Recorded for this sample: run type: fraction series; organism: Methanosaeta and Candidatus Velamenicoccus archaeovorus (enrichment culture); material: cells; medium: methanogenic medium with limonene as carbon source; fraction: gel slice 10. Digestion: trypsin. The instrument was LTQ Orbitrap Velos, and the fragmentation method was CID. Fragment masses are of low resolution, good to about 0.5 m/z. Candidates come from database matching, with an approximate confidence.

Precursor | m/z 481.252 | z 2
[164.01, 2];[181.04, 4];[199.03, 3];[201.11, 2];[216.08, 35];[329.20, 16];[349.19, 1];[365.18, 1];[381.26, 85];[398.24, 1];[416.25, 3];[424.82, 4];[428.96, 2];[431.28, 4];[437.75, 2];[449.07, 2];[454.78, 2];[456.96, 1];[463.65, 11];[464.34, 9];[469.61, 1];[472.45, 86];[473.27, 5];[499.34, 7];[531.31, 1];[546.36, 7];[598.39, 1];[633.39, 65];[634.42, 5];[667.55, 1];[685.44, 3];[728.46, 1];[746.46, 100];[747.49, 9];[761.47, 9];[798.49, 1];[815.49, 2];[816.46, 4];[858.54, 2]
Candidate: SQISDGNIK
Chance of being right: 0.99
PTMs: none
Formula: C39H68N12O16
Calculated mass: 960.4876 Da
Explained intensity: 68%
Measured neutral mass: 960.489 Da
Identified fragments: 431.28: y4 | 546.36: y5 | 633.39: y6 | 746.46: y7 | 437.75: y8 2+ | 216.08: b2 | 329.20: b3 | 416.25: b4 | 531.31: b5 | 815.49: b8 | 728.46: y7-H2O | 199.03: b2-NH3 | 398.24: b4-H2O | 685.44: b7-NH3 | 472.45: precursor-H2O 2+ | 634.42: y6 isotope | 747.49: y7 isotope